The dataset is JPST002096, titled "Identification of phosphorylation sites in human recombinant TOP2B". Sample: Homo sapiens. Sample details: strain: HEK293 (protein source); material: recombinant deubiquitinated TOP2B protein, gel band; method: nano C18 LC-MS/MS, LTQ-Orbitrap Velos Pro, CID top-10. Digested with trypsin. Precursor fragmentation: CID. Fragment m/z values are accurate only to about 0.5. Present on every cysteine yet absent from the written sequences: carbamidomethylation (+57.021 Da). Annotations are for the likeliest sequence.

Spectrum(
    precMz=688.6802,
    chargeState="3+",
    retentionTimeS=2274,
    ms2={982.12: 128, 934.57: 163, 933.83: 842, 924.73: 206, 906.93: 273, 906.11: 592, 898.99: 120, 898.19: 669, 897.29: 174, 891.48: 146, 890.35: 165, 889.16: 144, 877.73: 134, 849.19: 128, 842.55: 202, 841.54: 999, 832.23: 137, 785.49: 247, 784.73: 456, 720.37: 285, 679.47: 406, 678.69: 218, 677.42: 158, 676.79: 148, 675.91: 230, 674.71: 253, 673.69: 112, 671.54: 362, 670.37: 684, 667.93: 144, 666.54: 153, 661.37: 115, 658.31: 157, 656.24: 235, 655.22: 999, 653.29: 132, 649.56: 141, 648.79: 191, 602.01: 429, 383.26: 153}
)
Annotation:
mz,ion
655.22,y17+++
841.54,y14++
933.83,y16++
898.19,y15++
784.73,y13++
602.01,y10++
383.26,b4+
982.12,y17++
Interpretation: TPALISDYKEYHT(-18.01)DTTVK (doubtful) / TPALISDYKEYHTDT(-18.01)TVK (doubtful) / TPALISDYKEYHTDTT(-18.01)VK (doubtful) / TPALISDYKEYHTD(-18.01)TTVK (doubtful)
Neutral mass: 2063.019 Da